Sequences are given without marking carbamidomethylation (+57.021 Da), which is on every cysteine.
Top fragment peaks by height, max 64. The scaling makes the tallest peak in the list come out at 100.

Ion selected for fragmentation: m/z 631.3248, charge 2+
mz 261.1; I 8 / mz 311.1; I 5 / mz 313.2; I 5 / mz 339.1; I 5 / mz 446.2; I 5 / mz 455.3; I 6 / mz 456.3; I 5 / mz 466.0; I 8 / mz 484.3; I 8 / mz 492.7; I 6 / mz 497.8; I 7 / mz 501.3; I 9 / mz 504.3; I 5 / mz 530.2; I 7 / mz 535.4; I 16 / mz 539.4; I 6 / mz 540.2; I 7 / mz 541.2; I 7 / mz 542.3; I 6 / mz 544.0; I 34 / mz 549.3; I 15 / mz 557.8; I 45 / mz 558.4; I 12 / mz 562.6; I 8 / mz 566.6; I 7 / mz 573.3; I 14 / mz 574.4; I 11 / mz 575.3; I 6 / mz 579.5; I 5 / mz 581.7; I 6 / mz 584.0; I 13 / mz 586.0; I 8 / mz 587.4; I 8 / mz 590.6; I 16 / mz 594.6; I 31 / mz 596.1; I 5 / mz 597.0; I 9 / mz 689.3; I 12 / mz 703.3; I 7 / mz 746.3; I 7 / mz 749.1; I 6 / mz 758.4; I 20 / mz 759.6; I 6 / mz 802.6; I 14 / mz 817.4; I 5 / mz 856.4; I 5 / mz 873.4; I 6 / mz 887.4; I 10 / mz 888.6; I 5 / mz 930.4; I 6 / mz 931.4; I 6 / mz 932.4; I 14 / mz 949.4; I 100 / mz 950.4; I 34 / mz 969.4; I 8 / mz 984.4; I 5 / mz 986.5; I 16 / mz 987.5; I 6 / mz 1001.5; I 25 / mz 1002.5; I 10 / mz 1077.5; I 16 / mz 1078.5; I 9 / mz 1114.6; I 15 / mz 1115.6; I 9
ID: ALKPYGQENLE
How sure: 99%
Next best: none
Modifications: none
Calculated mass: 1260.6350 Da
Precursor error: +0.0 ppm
Share of listed intensity explained: 50%
Bonds covered: 7 of 10
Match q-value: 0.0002
Fragment assignments:
261.1  y2
313.2  b3
501.3  b9(2+)
504.3  y4
539.4  y9(2+)
557.8  b10(2+)
573.3  b5
689.3  y6
758.4  b7
759.6  b7 iso1
887.4  b8
888.6  b8 iso1
932.4  y8-NH3
949.4  y8
950.4  y8 iso1
984.4  b9-NH3
1001.5  b9
1002.5  b9 iso1
1077.5  y9
1078.5  y9 iso1
1114.6  b10
1115.6  b10 iso1

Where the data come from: Organism of origin: Schizosaccharomyces pombe OY26. Sample conditions: strain: oy26; material: whole cell lysate; extract: in-gel digest with GluC. The digestion used Glu-C. MS2 spectra: CID, acquired on LTQ Orbitrap Elite. Fragments were measured at unit resolution, so match them within 0.5 m/z.